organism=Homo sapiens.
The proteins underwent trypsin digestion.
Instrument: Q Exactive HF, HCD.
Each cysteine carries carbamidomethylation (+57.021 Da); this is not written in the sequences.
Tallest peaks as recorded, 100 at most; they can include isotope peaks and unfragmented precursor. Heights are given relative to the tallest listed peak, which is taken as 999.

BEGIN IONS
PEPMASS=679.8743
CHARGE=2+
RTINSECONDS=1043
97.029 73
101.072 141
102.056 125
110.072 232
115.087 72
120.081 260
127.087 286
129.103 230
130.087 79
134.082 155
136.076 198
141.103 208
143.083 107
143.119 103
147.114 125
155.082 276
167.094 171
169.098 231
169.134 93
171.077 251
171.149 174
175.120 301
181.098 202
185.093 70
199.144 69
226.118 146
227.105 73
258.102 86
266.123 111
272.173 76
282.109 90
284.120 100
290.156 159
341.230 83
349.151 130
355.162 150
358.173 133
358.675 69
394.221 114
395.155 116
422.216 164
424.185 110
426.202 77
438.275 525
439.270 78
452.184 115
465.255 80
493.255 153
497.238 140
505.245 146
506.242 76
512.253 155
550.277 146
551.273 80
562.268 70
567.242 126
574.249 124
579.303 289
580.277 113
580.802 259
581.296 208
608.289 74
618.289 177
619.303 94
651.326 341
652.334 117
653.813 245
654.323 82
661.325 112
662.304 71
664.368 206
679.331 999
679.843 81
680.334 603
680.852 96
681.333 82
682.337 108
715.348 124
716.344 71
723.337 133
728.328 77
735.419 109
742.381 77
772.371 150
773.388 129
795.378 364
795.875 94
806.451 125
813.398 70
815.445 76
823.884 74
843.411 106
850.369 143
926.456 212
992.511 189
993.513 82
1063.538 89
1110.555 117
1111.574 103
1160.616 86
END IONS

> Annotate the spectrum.
147.114: y1+ +K
438.275: y4+ +PPP
664.368: y6+ +PE
735.419: y7+ +A
806.451: y8+ +A
992.511: y10+ +GE
1063.538: y11+ +A
1160.616: y12+ +P
580.802: y12++
199.144: b2+ +VV
129.103: y1-H2O+
130.087: y1-NH3+
550.277: y5-NH3+
171.149: a2+
102.056: imm. E
993.513: y10+ isotope

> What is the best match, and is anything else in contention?
VVPAGEAAPEPPPK (very strong)

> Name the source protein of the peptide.
Exocyst complex component 3-like protein 2 (EXOC3L2, Q2M3D2), residues 149 to 162.

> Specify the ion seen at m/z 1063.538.
The identity of the m/z 1063.538 peak is y11+: the last 11 residues (AGEAAPEPPPK), charge 1+.